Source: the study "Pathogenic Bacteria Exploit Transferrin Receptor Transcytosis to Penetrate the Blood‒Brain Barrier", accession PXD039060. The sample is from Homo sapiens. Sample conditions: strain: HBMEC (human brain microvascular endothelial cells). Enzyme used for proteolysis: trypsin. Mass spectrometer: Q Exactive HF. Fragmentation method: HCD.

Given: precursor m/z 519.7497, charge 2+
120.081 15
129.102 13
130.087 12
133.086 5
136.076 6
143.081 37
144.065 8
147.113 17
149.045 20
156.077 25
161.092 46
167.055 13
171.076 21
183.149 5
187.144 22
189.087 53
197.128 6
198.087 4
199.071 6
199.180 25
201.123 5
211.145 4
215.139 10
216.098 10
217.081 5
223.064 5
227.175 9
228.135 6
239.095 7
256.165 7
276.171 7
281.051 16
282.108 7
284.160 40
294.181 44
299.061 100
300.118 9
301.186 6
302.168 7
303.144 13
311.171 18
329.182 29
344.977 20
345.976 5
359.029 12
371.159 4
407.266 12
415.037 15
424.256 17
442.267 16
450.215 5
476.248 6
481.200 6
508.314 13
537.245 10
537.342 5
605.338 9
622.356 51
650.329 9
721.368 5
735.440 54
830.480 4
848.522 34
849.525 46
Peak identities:
156.08 y1
303.14 y2
450.22 y3
537.25 y4
650.33 y5
721.37 y6
217.08 b2
199.07 b2-H2O
300.12 b3-H2O
371.16 b4-H2O
189.09 a2
120.08 imm. F
Putative IDs:
* DTTALSFFH (90%)
PTMs: none; Elemental formula: C48H67N11O15; Calculated monoisotopic mass: 1037.4818 Da; Explained intensity: 15%; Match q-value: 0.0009; Protein match: Leucine-rich PPR motif-containing protein, mitochondrial (LRPPRC, P42704); Position in protein: 783-791; Precursor neutral mass: 1037.485 Da; Specificity: one end was not made by the enzyme; Order taken from the database: D1-T2